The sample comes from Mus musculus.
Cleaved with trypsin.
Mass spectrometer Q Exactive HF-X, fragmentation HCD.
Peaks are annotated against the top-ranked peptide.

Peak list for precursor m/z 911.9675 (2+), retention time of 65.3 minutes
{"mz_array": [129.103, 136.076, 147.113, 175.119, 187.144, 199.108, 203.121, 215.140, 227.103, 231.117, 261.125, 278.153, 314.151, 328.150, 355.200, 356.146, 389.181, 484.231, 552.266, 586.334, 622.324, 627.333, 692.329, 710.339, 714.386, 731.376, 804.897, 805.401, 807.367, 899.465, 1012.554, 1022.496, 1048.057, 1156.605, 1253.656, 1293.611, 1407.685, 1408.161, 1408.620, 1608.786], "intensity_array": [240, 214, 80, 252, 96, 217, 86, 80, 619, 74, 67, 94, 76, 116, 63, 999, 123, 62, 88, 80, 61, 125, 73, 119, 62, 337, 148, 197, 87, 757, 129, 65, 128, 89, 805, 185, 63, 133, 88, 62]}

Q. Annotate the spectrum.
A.
356.15 → int. PEE
1253.66 → y12
899.47 → y8
227.10 → int. PE
731.38 → y6
129.10 → y1-H2O
199.11 → int. TP
805.40 → y15²⁺ isotope
804.90 → y15²⁺
1012.55 → y9
627.33 → y12²⁺
389.18 → y3-H2O
328.15 → int. TPE
187.14 → a2
278.15 → y2
1156.61 → y11
552.27 → b5-H2O
215.14 → b2
147.11 → y1
261.13 → y2-NH3
355.20 → int. PGSL
1608.79 → y15
622.32 → int. PAPNLE

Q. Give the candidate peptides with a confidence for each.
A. LTPEEPGSLPAPNLEMK
ID confidence: 99%
Could also be: none in contention

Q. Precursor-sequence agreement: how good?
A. Theory gives m/z 911.9664; the error is then +1.2 ppm.